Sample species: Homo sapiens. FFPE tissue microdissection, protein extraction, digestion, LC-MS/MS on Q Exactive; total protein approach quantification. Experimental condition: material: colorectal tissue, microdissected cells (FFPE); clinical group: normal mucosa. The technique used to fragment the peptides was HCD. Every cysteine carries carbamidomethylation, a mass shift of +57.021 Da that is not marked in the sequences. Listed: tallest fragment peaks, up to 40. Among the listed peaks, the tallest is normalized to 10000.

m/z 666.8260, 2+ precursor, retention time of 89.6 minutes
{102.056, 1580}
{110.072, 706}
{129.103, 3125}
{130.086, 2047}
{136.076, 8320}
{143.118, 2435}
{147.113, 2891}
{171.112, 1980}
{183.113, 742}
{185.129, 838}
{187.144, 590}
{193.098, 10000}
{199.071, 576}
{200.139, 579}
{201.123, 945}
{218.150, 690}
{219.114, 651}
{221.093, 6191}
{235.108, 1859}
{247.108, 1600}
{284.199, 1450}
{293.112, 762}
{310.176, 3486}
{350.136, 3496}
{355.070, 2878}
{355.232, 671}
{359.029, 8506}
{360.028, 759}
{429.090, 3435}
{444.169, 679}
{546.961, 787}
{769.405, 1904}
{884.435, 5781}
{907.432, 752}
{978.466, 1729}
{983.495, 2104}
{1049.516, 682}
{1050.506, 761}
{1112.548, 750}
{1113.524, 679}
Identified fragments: immonium E 102.06; y1-H2O 129.10; y1-NH3 130.09; immonium Y 136.08; y1 147.11; internal-AI 185.13; a2 193.10; b2 221.09; internal-YE 293.11; y2 310.18; b3 350.14; y7 769.41; y8 884.44; y9 983.50; y10 1112.55
Call: GYEVDTSSAIYK, 0.90
Mods: none
Chemical formula: C59H89N13O22
Precursor error: +9.7 ppm
Matched intensity: 59%
Bond coverage: 6 of 11
Protein's organism: Homo sapiens
Residues whose order the peaks leave open: G1-Y2, T6-I10